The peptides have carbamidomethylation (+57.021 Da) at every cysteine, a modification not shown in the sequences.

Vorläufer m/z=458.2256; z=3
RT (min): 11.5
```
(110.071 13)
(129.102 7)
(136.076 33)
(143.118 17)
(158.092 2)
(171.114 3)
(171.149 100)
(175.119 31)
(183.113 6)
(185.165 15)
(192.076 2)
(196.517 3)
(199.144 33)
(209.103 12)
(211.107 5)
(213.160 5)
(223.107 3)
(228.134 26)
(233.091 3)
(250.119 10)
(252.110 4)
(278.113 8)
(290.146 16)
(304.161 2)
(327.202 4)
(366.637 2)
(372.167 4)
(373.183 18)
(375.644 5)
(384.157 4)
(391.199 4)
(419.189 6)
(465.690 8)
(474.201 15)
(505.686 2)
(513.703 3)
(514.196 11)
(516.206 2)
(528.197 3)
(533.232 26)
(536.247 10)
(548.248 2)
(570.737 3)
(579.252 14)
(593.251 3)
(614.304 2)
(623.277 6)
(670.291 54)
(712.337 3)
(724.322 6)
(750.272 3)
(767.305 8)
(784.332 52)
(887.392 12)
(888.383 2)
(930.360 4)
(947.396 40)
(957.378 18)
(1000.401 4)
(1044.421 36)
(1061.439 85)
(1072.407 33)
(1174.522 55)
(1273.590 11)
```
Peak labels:
* 175.119 = y1
* 290.146 = y2
* 419.189 = y3
* 533.232 = y4
* 670.291 = y5
* 784.332 = y6
* 947.396 = y7
* 474.201 = y7²⁺
* 1061.439 = y8
* 1174.522 = y9
* 1273.590 = y10
* 199.144 = b2
* 158.092 = y1-NH3
* 516.206 = y4-NH3
* 767.305 = y6-NH3
* 384.157 = y6-NH3²⁺
* 465.690 = y7-NH3²⁺
* 1044.421 = y8-NH3
* 579.252 = y9-NH3²⁺
* 171.149 = a2
* 185.165 = int VI-CO
* 213.160 = int VI
* 228.134 = int IN
* 250.119 = int NY-CO
* 252.110 = int NH
* 278.113 = int NY
* 327.202 = int VIN
* 391.199 = int INY
* 110.071 = H immonium
* 136.076 = Y immonium
Peptide candidates:
1. VVINYNHNEDR (0.99)
Mods: none | Molecular formula: C58H89N19O20 | Mass error: +1.3 ppm | Explained intensity: 76% | Protein match: Granaticin polyketide synthase ketoacyl reductase 2 (SMACR_01632, A0A8S9A285) | Position in protein: 31-41 | Precursor neutral mass: 1371.655 Da | Residues whose order the peaks leave open: none

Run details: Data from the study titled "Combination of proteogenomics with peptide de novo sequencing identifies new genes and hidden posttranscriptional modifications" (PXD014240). Species of origin: Sordaria macrospora. The sample: strain: R19027 (wild type); genotype: wild type; genome: PRJNA391581; material: mycelium; time: 7 days; medium: BMM liquid medium; method: trypsin digestion, pH 8. Digested with trypsin.